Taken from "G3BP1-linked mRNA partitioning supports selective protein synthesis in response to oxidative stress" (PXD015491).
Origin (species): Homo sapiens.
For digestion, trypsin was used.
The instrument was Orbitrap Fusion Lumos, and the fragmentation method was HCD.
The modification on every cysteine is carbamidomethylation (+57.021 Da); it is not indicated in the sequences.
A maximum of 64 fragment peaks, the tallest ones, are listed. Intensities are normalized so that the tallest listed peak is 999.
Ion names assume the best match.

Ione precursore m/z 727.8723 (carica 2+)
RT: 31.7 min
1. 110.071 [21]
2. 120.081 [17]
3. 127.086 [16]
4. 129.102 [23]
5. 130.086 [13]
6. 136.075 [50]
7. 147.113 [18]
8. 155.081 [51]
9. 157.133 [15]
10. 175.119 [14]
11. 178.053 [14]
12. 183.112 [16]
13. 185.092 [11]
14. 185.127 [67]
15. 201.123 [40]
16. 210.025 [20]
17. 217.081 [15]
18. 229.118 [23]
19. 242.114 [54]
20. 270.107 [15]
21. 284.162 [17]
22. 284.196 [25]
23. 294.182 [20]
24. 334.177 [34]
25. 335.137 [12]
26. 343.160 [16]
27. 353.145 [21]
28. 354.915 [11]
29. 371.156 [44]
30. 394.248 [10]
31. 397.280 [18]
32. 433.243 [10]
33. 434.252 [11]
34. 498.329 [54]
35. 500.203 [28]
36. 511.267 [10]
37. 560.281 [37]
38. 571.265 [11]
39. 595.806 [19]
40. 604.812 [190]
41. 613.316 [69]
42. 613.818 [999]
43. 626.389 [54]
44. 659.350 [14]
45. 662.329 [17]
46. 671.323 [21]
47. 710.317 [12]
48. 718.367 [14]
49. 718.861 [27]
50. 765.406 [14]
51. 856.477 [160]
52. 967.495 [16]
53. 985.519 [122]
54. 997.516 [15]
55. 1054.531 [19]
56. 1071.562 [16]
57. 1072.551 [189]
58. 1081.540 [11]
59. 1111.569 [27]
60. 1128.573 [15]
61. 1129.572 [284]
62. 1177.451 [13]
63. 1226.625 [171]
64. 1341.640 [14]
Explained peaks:
y1 +R[+10.0083] 185.127
y2 +V 284.196
y3 +L 397.280
y4 +T 498.329
y5 +Q 626.389
y7 +ET 856.477
y8 +E 985.519
y9 +S 1072.551
y10 +G 1129.572
y11 +P 1226.625
y11(2+) 613.818
y12(2+) +D 671.323
b2 +LD 229.118
y10-H2O 1111.569
y11-H2O(2+) 604.812
y12-H2O(2+) 662.329
a2 201.123
prec-H2O(2+) 718.861
int PG-CO 127.086
int PG 155.081
int SE 217.081
int PGS 242.114
int DPG 270.107
int PGSE 371.156
Best hit: LDPGSEETQTLVR[+10.0083] (confidence 0.99)
Modified residues: a heavy SILAC label on R13 | Precursor error: +0.9 ppm | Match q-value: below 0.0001 | Protein: Elongation factor 1-gamma (EEF1G, P26641) | Location: 402-414 | Neutral mass: 1453.730 Da | Residues the ladder does not order: E7-T8